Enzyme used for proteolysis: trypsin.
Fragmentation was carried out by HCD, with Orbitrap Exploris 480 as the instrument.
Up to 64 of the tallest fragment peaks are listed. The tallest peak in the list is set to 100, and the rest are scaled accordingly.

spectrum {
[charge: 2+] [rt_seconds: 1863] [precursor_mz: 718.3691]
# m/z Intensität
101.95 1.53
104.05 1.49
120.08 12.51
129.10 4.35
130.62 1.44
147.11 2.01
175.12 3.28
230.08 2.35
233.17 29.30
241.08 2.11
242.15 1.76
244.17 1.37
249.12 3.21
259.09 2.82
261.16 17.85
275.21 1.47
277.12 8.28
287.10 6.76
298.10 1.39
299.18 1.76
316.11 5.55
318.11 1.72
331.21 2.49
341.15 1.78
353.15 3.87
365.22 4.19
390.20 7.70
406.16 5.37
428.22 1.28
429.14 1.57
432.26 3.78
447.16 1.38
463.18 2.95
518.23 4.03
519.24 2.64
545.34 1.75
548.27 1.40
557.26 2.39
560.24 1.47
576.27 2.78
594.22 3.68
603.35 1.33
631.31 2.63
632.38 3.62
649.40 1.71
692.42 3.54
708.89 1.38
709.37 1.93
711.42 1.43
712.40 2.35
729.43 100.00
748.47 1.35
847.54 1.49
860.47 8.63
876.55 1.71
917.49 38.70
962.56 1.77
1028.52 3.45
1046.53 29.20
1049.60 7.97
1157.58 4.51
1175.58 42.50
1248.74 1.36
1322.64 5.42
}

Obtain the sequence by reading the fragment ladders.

Neutral precursor mass: 1434.724 Da, from m/z 718.3691 at charge 2+.

In the y series, reading runs from the C-terminus and begins at water plus a proton (19.018):
y1 175.12: +156.10 = R
y(n) 331.21: +156.09 = a gap (could be R, or G + V, in either order)
y(n) 432.26: +101.05 = T
y(n) 545.34: +113.08 = L/I
y(n) 729.43: +184.09 = a gap (could be P + S, in either order)
y(n) 860.47: +131.04 = M
y(n) 917.49: +57.02 = G
y(n) 1046.53: +129.04 = E
y(n) 1175.58: +129.05 = E
y(n) 1322.64: +147.06 = F
Delta mass, final y ion to intact peptide (MH+): 113.09 = L/I

The b-ion series, read from the N-terminus, with a start of 1.007 (one proton):
b2 261.16: +260.15 = a gap (could be F + L/I, in either order)
b3 390.20: +129.04 = E
b4 519.24: +129.04 = E
b5 576.27: +57.03 = G

Sequence with mass gaps: LFEEGM<gap 184.09>LT<gap 156.09>R. I and L are not distinguished.

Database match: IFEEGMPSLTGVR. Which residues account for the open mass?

PS accounts for the 184.09 gap (calc. 184.085).
GV accounts for the 156.09 gap (calc. 156.090).
Total: 1434.718 Da calculated, 1434.724 Da from the precursor.

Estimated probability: 0.99
Marked peaks: 104.05 [immonium M], 120.08 [immonium F], 175.12 [y1], 233.17 [a2], 241.08 [internal EE-H2O], 249.12 [internal FE-CO], 259.09 [internal EE], 261.16 [b2], 277.12 [internal FE], 298.10 [internal EEG-H2O], 316.11 [internal EEG], 318.11 [internal EGM], 331.21 [y3], 365.22 [y7 2+], 390.20 [b3], 406.16 [internal FEE], 432.26 [y4], 447.16 [internal EEGM], 463.18 [internal FEEG], 519.24 [b4], 545.34 [y5], 548.27 [a5], 576.27 [b5], 711.42 [y7-H2O], 712.40 [y7-NH3], 729.43 [y7], 860.47 [y8], 917.49 [y9], 1028.52 [y10-H2O], 1046.53 [y10], 1157.58 [y11-H2O], 1175.58 [y11], 1322.64 [y12]